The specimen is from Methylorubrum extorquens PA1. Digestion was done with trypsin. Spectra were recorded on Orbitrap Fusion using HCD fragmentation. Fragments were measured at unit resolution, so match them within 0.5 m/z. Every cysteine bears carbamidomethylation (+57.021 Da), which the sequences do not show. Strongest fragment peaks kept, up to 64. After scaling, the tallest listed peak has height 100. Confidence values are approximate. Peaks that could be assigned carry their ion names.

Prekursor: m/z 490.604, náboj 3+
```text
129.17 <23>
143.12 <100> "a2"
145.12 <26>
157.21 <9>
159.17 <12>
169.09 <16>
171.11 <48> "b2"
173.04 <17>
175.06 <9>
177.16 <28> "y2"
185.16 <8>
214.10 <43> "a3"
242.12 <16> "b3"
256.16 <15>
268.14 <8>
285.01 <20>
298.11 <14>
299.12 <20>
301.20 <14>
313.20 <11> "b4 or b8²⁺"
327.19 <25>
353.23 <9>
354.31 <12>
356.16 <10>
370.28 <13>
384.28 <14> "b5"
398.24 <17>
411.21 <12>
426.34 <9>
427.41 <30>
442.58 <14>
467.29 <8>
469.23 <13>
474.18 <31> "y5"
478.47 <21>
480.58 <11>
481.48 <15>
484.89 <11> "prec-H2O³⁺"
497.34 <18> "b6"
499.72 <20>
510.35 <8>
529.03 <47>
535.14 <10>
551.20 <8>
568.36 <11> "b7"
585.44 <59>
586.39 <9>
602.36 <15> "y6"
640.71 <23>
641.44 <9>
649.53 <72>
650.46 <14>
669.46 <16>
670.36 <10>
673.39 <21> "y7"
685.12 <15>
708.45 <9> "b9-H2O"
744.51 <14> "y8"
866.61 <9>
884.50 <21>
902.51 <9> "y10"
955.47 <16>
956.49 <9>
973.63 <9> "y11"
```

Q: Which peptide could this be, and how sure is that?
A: AVAAALAGTAAKPAESA
Estimated probability: 99%

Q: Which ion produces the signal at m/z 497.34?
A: At m/z 497.34 the ion is b6, which denotes the first 6 residues (AVAAAL), charge 1+.

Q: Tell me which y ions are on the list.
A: y2, y5, y6, y7, y8, y10 and y11.

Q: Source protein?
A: Chaperone protein HtpG (htpG, A9W1H7), residues 610 to 626.

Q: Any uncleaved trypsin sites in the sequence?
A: No, none.